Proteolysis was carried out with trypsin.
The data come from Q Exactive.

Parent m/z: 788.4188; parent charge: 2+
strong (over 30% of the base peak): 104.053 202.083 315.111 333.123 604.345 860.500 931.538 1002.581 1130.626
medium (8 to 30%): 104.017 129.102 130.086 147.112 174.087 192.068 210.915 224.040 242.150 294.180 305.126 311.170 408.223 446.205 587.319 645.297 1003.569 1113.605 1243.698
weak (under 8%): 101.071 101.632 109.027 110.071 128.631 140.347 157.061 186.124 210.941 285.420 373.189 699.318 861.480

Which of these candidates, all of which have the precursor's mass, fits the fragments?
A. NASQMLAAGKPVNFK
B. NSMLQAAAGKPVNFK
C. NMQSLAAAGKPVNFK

Answer: B
Matched b and y ions per candidate: 7 for A, 13 for B and 8 for C.

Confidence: 99%
Peak annotations: 101.071: Q immonium | 104.053: M immonium | 129.102: y1-H2O | 130.086: y1-NH3 | 147.112: y1 | 174.087: a2 | 186.124: internal GK | 202.083: b2 | 242.150: internal LQ | 294.180: y2 | 305.126: a3 | 311.170: internal PVN | 315.111: b3-H2O | 333.123: b3 | 373.189: internal MLQ | 408.223: y3 | 446.205: b4 | 587.319: y5-NH3 | 604.345: y5 | 645.297: b6 | 699.318: b7-NH3 | 860.500: y8 | 931.538: y9 | 1002.581: y10 | 1113.605: y11-NH3 | 1130.626: y11 | 1243.698: y12